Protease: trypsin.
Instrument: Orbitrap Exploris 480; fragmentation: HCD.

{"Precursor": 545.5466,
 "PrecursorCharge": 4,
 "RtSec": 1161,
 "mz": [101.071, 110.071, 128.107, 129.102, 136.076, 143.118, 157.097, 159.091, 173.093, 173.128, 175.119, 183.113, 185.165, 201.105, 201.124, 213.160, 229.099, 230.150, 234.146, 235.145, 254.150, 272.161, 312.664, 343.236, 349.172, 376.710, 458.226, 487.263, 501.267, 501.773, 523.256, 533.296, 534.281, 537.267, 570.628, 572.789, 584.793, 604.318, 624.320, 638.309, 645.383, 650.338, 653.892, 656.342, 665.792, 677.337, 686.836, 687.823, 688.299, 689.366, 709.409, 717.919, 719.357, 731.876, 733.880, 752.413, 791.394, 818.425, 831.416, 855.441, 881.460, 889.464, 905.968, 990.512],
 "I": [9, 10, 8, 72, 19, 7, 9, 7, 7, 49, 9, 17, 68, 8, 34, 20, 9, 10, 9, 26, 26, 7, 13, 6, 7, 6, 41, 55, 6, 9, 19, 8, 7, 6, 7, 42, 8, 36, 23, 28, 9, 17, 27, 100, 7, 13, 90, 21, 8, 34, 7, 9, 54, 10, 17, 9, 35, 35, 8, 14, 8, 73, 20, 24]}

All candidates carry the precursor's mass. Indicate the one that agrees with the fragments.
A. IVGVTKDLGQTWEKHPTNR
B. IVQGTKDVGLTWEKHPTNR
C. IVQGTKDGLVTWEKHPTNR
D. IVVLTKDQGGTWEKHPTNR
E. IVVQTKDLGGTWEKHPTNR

A. b and y ions that find a matching peak: 18 for A, 12 for B, 12 for C, 12 for D and 12 for E.

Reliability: almost certain, 99%
Fragment matches:
101.071,imm. Q
110.071,imm. H
159.091,imm. W
175.119,y1
185.165,a2
213.160,b2
312.664,y5++
376.710,y6++
487.263,y4
570.628,y14+++
584.793,y9++
604.318,y15+++
624.320,y5
656.342,y17+++
677.337,y11++
689.366,y18+++
733.880,y12++
752.413,y6
791.394,y13++
855.441,y14++
881.460,y7
905.968,y15++